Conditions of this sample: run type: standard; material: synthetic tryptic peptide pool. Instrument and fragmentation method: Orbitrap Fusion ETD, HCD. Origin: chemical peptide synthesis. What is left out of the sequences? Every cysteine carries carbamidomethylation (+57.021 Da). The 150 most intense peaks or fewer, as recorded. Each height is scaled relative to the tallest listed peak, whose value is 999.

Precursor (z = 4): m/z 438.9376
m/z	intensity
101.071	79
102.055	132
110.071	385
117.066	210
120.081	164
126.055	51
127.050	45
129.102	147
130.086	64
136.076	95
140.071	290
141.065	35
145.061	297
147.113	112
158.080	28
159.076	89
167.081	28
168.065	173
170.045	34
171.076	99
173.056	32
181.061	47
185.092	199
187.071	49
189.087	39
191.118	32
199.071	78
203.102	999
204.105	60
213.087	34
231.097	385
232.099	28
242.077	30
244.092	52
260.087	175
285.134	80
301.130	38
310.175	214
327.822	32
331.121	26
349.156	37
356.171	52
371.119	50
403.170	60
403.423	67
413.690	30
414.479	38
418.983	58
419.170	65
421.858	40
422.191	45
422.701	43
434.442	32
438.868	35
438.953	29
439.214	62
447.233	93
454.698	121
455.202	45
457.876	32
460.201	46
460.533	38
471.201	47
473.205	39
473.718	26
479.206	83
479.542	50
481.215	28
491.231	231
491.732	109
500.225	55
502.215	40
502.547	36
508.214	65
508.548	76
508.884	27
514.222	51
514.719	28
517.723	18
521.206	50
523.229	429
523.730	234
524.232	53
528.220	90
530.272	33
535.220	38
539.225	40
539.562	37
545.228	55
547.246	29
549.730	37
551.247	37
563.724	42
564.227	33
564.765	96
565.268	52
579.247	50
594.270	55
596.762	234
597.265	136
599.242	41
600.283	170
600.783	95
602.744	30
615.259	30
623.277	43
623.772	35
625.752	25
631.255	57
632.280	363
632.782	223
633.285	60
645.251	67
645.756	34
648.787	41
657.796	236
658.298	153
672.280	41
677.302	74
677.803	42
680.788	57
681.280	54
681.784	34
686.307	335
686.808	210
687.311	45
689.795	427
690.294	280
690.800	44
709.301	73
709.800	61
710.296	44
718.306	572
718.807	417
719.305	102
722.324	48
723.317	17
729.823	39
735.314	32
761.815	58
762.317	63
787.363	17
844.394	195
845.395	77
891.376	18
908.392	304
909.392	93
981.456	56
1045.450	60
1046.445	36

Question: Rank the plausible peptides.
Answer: TESGDAFHGEQM(+15.99)HYK - 99%

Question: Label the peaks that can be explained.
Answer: 147.113 y1+ +K, 310.175 y2+ +Y, 447.233 y3+ +H, 594.270 y4+ +M(+15.99), 722.324 y5+ +Q, 908.392 y7+ +GE, 454.698 y7++, 1045.450 y8+ +H, 523.229 y8++, 349.156 y8+++, 596.762 y9++ +F, 632.280 y10++ +A, 421.858 y10+++, 689.795 y11++ +D, 460.201 y11+++, 718.306 y12++ +G, 479.206 y12+++, 761.815 y13++ +S, 508.214 y13+++, 231.097 b2+ +TE, 129.102 y1-H2O+, 130.086 y1-NH3+, 530.272 y4-CH4SO+, 787.363 y6-CH4SO+, 844.394 y7-CH4SO+, 422.701 y7-CH4SO++, 981.456 y8-CH4SO+, 491.231 y8-CH4SO++, 514.222 y8-H2O++, 564.765 y9-CH4SO++, 600.283 y10-CH4SO++, 623.277 y10-H2O++, 657.796 y11-CH4SO++, 680.788 y11-H2O++, 681.280 y11-NH3++, 686.307 y12-CH4SO++, 709.301 y12-H2O++, 729.823 y13-CH4SO++, 213.087 b2-H2O+, 203.102 a2+, 117.066 internal-SG-CO, 127.050 internal-SG-H2O, 145.061 internal-SG, 159.076 internal-DA-CO, 173.056 internal-GD, 187.071 internal-DA, 242.077 internal-SGD-H2O, 244.092 internal-GDA, 260.087 internal-SGD, 285.134 internal-FH, 301.130 internal-HY, 331.121 internal-SGDA, 356.171 internal-AFH, 471.201 internal-DAFH, 101.071 imm Q, 102.055 imm E, 110.071 imm H, 120.081 imm F, 136.076 imm Y, 204.105 a2+ isotope, 232.099 b2+ isotope, 422.191 y10+++ isotope, 455.202 y7++ isotope, 460.533 y11+++ isotope, 479.542 y12+++ isotope, 491.732 y8-CH4SO++ isotope, 508.548 y13+++ isotope, 508.884 y13+++ 2nd isotope, 514.719 y8-H2O++ isotope, 523.730 y8++ isotope, 524.232 y8++ 2nd isotope, 565.268 y9-CH4SO++ isotope, 597.265 y9++ isotope, 600.783 y10-CH4SO++ isotope, 623.772 y10-H2O++ isotope, 632.782 y10++ isotope, 633.285 y10++ 2nd isotope, 658.298 y11-CH4SO++ isotope, 681.784 y11-NH3++ isotope, 686.808 y12-CH4SO++ isotope, 687.311 y12-CH4SO++ 2nd isotope, 690.294 y11++ isotope, 690.800 y11++ 2nd isotope, 709.800 y12-H2O++ isotope, 710.296 y12-H2O++ 2nd isotope, 718.807 y12++ isotope, 719.305 y12++ 2nd isotope, 723.317 y5+ isotope, 762.317 y13++ isotope, 845.395 y7-CH4SO+ isotope, 909.392 y7+ isotope, 1046.445 y8+ isotope

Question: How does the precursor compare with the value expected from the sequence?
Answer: Calc. m/z 438.9375, error +0.2 ppm.

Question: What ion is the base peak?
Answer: The m/z 203.102 peak is a2+, meaning the first 2 residues (TE), charge 1+, minus CO.

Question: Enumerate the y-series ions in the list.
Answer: y1, y2, y3, y4, y5, y7, y8, y9, y10, y11, y12 and y13.